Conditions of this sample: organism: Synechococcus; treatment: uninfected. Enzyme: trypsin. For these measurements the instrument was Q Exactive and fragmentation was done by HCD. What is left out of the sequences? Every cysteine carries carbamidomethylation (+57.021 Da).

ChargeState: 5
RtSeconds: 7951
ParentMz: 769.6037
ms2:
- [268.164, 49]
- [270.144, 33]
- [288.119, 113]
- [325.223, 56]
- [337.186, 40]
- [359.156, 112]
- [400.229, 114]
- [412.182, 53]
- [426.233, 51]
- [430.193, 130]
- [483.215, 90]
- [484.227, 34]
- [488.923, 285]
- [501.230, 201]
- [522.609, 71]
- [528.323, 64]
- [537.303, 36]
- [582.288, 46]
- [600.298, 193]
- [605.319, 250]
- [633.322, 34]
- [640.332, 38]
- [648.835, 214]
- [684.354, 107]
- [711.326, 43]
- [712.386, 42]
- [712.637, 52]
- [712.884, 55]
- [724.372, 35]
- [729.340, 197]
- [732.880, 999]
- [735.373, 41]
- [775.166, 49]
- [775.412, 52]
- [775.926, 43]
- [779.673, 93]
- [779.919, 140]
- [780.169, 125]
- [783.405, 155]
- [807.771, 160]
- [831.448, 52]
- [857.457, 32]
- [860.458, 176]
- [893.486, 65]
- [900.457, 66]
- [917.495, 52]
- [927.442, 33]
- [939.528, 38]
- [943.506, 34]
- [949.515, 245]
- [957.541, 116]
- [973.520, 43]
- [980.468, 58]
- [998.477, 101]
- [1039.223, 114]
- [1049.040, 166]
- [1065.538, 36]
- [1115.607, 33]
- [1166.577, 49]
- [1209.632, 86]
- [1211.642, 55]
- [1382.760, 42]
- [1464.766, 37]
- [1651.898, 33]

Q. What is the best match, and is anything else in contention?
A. TDAAAAVEPTAPAVSAPVKPTVSFTPASPSSSSHVKPQR - 99%

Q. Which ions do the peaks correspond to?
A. 268.164 internal-PAV, 270.144 internal-PTA, 288.119 b3+, 325.223 internal-PVK, 359.156 b4+, 400.229 y3+, 412.182 b5-H2O+, 426.233 internal-PAVSA, 430.193 b5+, 483.215 b6-H2O+, 488.923 y14+++, 501.230 b6+, 522.609 y15+++, 528.323 y4+, 537.303 internal-PTAPAV, 582.288 b7-H2O+, 600.298 b7+, 605.319 y11++, 633.322 internal-PTVSFT, 648.835 y12++, 684.354 y13++, 711.326 b8-H2O+, 724.372 y14-NH3++, 729.340 b8+, 732.880 y14++, 775.412 y22+++, 783.405 y15++, 807.771 y23+++, 831.448 y24+++, 860.458 y25+++, 893.486 y26+++, 900.457 y17++, 927.442 b10+, 949.515 y28+++, 973.520 b21++, 980.468 b11-H2O+, 998.477 b11+, 1039.223 y31+++, 1049.040 y20++, 1166.577 b13+, 1209.632 y11+, 1464.766 y14+

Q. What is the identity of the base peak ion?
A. At m/z 732.880: y14++, corresponding to the last 14 residues (PASPSSSSHVKPQR), charge 2+.

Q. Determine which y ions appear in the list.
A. y3, y4, y11, y12, y13, y14, y15, y17, y20, y22, y23, y24, y25, y26, y28 and y31.